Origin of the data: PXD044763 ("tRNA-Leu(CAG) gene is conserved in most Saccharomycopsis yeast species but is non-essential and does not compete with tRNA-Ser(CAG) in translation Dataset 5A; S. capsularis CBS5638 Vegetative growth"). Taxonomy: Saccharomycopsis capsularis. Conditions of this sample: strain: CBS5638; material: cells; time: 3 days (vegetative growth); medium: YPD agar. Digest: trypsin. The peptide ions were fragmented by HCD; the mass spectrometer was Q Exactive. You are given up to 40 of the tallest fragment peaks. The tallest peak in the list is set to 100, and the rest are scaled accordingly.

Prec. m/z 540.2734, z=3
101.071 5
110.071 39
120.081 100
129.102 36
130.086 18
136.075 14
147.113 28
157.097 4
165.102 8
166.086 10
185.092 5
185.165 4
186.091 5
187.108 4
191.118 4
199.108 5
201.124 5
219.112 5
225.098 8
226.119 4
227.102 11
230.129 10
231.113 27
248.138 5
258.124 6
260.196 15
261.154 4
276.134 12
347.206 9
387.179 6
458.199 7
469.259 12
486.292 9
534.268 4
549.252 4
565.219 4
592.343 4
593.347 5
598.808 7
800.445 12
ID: QFFC(cam)VHGGLSPELK
Confidence: 99%
PTMs: carbamidomethylation on C4; Calculated mass: 1617.7973 Da; Share of listed intensity explained: 72%; Bond coverage: 7 of 13; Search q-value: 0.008; Observed mass: 1617.798 Da; Residues the ladder does not order: Q1-F2, C4-V5, G7-S10, P11-E12
Fragment assignments: {"a1+": 101.07, "imm. H": 110.07, "imm. F": 120.08, "y1-H2O+": 129.10, "y1-NH3+": 130.09, "y1+": 147.11, "int. SP-CO": 157.10, "int. SP": 185.09, "int. PE-CO": 199.11, "int. LS": 201.12, "int. PE": 227.10, "a2+": 248.14, "b2-H2O+": 258.12, "y2+": 260.20, "b2+": 276.13, "b8-H2O++": 458.20, "y9++": 469.26, "y4+": 486.29, "precursor-H2O+++": 534.27, "b4-H2O+": 565.22, "y11++": 598.81, "y8+": 800.45}